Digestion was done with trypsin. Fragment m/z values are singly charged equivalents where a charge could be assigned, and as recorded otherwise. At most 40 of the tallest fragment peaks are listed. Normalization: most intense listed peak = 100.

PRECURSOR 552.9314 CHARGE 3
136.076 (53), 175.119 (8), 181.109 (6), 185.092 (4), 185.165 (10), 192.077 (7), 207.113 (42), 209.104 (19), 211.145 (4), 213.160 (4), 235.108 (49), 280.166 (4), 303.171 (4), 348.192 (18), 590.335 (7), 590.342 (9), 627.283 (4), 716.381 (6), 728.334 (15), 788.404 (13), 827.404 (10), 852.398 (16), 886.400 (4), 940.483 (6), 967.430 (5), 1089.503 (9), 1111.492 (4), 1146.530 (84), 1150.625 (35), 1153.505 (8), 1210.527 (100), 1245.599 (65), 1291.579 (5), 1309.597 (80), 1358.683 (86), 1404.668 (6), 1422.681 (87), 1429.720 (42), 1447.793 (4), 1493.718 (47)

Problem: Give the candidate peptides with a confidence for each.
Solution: YALVGWDM(ox)DTTGRR, 0.99

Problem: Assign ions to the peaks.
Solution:
y1: 175.119
y5: 590.335
y7: 852.398
y8: 967.430
y9: 1153.505
y10: 1210.527
y11: 1309.597
y12: 1422.681
y13: 1493.718
b2: 235.108
b3: 348.192
y7-CH4SO: 788.404
y9-CH4SO: 1089.503
y10-CH4SO: 1146.530
y11-CH4SO: 1245.599
y11-H2O: 1291.579
y12-CH4SO: 1358.683
y12-H2O: 1404.668
y13-CH4SO: 1429.720
a2: 207.113
internal-LV-CO: 185.165
internal-LV: 213.160
Imm-Y: 136.076

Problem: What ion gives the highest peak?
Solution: It is y10 at m/z 1210.527: the last 10 residues (GWDMDTTGRR), charge 1+.

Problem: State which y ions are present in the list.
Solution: y1, y5, y7, y8, y9, y10, y11, y12 and y13.

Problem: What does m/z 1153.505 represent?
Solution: At m/z 1153.505 the ion is y9, which denotes the last 9 residues (WDMDTTGRR), charge 1+.

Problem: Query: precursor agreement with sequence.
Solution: Theoretical m/z 552.9315; mass error -0.1 ppm.